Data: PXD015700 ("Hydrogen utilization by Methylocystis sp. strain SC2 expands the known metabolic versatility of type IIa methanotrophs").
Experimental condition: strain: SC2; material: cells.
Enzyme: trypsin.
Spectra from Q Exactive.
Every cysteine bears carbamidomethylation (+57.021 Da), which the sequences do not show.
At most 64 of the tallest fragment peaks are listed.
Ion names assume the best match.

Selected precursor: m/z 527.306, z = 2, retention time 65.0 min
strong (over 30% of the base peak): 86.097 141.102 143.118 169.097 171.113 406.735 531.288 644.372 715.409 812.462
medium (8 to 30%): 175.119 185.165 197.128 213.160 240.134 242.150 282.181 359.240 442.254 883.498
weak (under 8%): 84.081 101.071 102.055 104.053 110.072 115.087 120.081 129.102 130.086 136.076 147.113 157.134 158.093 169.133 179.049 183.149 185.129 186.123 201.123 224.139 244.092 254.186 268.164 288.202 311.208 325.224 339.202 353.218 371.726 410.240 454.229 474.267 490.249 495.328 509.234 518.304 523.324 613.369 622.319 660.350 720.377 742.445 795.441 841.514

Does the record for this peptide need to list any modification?
The answer is no.

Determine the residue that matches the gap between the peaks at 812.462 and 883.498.
Subtraction gives 71.036, which matches the residue mass of alanine (A) (71.037).

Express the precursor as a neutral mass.
The calculation (m/z − 1.00728) × 2 returns 1052.597 Da.

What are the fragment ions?
y1 +R = 175.119; y2 +L = 288.202; y3 +A = 359.240; y4 +D = 474.267; y5 +G = 531.288; y6 +I = 644.372; y7 +A = 715.409; y8 +P = 812.462; y8²⁺ = 406.735; y9 +A = 883.498; y9²⁺ = 442.254; b2 +GL = 171.113; b3 +A = 242.150; b4 +P = 339.202; b5 +A = 410.240; b6 +I = 523.324; y1-NH3 = 158.093; y8-NH3 = 795.441; b3-H2O = 224.139; a2 = 143.118; a4 = 311.208; a6 = 495.328; prec-H2O²⁺ = 518.304; internal AP-CO = 141.102; internal LA-CO = 157.134; internal AP = 169.097; internal LA = 185.129; internal APA = 240.134; internal GDA = 244.092; internal LAP = 282.181; internal LAPA = 353.218; internal PAIGD = 454.229; immonium L/I = 86.097

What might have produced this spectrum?
GLAPAIGDALR
Conf.: 99%
Runners-up: none